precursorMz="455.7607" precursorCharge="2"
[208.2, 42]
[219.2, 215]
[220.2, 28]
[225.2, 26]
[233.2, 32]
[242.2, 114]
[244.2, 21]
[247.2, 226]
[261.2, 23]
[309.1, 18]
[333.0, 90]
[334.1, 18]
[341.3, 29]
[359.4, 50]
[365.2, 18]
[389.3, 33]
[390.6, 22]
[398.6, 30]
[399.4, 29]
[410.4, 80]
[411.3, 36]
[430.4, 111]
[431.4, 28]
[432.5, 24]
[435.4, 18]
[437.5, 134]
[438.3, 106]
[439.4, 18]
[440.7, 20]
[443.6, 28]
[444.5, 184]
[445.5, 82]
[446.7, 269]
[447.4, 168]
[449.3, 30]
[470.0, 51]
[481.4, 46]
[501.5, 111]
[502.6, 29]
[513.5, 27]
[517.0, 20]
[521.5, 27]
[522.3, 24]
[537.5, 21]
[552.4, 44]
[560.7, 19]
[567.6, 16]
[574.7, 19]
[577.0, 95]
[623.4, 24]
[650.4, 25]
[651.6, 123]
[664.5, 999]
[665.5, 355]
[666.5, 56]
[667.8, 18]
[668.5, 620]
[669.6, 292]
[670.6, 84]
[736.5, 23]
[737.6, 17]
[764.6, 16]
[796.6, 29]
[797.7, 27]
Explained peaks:
y3 +AIR: 359.4
y4 +A: 430.4
y5 +A: 501.5
y6 +Y: 664.5
y6++: 333.0
b2 +FV: 247.2
b3 +Y: 410.4
b4 +A: 481.4
b5 +A: 552.4
b6 +A: 623.4
b7 +I: 736.5
y3-H2O: 341.3
a2: 219.2
p-H2O++: 446.7
y4 isotope: 431.4
y5 isotope: 502.6
y6 isotope: 665.5
Candidate: FVYAAAIR 99%
Modifications: none
Elemental formula: C44H67N11O10
Calculated mass: 909.5072 Da
Precursor mass error: -0.4 ppm
Bonds covered: 6 of 7
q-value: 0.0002
Residues the ladder does not order: F1-V2

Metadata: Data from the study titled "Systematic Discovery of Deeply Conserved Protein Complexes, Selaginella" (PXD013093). Source organism: Selaginella moellendorffii. Recorded for this sample: run type: fraction series; material: green tissue; extract: native protein extract, size exclusion chromatography; fraction: SEC fraction 03. Peptides were produced with trypsin as the protease. MS/MS acquired on Orbitrap Fusion Lumos. Fragment m/z values are accurate only to about 0.5.